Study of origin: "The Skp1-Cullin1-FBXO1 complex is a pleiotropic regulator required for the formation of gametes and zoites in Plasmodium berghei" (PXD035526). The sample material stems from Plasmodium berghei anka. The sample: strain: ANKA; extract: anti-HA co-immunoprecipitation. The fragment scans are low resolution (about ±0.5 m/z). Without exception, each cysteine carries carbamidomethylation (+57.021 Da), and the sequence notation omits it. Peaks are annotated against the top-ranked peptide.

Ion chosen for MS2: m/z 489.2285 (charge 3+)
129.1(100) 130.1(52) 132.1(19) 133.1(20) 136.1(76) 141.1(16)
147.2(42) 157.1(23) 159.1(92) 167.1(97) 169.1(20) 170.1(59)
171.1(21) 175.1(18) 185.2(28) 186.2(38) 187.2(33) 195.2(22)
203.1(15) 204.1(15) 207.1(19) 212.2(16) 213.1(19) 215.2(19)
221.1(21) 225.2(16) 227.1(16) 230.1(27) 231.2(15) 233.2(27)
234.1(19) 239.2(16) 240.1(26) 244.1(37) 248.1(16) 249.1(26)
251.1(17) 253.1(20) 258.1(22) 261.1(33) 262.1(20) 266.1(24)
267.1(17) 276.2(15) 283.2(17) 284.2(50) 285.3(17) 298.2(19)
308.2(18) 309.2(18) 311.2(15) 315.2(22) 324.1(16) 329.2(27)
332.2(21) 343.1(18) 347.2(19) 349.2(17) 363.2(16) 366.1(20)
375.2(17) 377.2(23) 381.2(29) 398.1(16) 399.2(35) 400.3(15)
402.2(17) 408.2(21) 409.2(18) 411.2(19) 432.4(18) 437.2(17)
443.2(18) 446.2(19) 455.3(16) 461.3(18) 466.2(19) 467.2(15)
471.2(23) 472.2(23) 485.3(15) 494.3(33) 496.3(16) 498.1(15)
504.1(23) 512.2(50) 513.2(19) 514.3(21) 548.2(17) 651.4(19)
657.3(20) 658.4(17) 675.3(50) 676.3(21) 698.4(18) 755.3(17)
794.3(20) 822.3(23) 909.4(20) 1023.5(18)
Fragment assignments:
y1-H2O+	129.1
imm. Y	136.1
y1+	147.2
b2+	230.1
y2+	284.2
y3+	399.2
b4+	443.2
y7++	455.3
y4+	512.2
y4+ 13C	513.2
y5+	675.3
y6+	822.3
y7+	909.4
y8+	1023.5
Suggested sequence: NN(deam)NVNSFYIDHK
ID confidence: moderate, 65%
Not ruled out: N(deam)NNVNSFYIDHK [very low, 30%]
These differ only in where the modification sits.
Measured neutral mass: 1464.664 Da